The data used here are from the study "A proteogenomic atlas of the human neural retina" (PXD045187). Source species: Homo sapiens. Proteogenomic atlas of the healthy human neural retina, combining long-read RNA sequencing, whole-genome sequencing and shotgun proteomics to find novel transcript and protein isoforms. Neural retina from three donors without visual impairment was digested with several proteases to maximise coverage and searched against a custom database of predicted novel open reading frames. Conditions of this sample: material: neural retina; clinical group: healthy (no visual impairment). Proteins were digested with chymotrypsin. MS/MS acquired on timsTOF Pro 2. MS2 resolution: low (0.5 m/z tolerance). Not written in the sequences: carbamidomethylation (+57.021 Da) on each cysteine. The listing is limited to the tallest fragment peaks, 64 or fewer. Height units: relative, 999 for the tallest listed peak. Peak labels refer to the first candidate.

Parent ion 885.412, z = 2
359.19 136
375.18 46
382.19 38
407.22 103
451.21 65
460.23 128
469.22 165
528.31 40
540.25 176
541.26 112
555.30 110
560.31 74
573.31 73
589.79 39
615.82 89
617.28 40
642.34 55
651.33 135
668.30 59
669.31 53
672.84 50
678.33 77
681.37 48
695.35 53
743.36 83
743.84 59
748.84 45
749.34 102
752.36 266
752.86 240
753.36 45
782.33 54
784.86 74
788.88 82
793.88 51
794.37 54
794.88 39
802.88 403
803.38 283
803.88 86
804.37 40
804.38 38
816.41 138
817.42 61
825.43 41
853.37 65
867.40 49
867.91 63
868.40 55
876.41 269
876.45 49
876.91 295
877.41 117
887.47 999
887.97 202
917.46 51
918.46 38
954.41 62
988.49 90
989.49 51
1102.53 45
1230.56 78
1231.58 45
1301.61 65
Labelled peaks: 359.19 [b3], 382.19 [y3], 451.21 [y4-H2O], 460.23 [b4], 469.22 [y4], 540.25 [y5], 555.30 [b5-H2O], 573.31 [b5], 615.82 [b11 2+], 651.33 [b12 2+ or y6-NH3], 668.30 [y6], 752.36 [b14 2+], 782.33 [y7], 802.88 [b15 2+], 816.41 [b7], 817.42 [b7 13C], 853.37 [y8], 876.41 [precursor-H2O 2+], 917.46 [b8], 918.46 [b8 13C], 954.41 [y9], 988.49 [b9], 989.49 [b9 13C], 1102.53 [b10], 1230.56 [b11], 1231.58 [b11 13C], 1301.61 [b12]
Rank 1: TQETIDKTANQASDTF [high]
Elemental formula: C73H116N20O31 | Matched intensity: 43% | Cleavages seen: 12 of 15 | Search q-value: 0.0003 | Protein match: Adipogenesis regulatory factor (ADIRF, Q15847) | Residues: 50-65 | Taxon: Homo sapiens | Neutral mass: 1768.809 Da | Stretches of unproven order: T1-E3, D6-K7